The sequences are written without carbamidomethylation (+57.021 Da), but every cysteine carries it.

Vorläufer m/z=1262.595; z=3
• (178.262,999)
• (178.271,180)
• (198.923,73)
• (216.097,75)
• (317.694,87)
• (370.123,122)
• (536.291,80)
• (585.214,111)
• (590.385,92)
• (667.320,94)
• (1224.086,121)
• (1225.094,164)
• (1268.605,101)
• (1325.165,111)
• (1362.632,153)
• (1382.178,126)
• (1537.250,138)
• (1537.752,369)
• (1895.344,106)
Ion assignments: 667.32 = y5, 1362.63 = y12, 1224.09 = y24^2, 1537.25 = y30^2, 370.12 = b3, 585.21 = b5, 1537.75 = y30^2 iso1
Interpretation: [Gln->pyro-Glu]-QEESQQPLTDLSPAGVTVLGAFGDSPTPTPDHEEPR
How sure: possible, 60%
Lower-ranked matches: another sequence or form (possible, 40%)

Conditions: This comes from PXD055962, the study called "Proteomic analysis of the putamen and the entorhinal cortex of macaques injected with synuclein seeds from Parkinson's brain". Experimental condition: organism: Papio (baboon). Protein cleavage by trypsin. These are HCD spectra acquired on Orbitrap Fusion Lumos.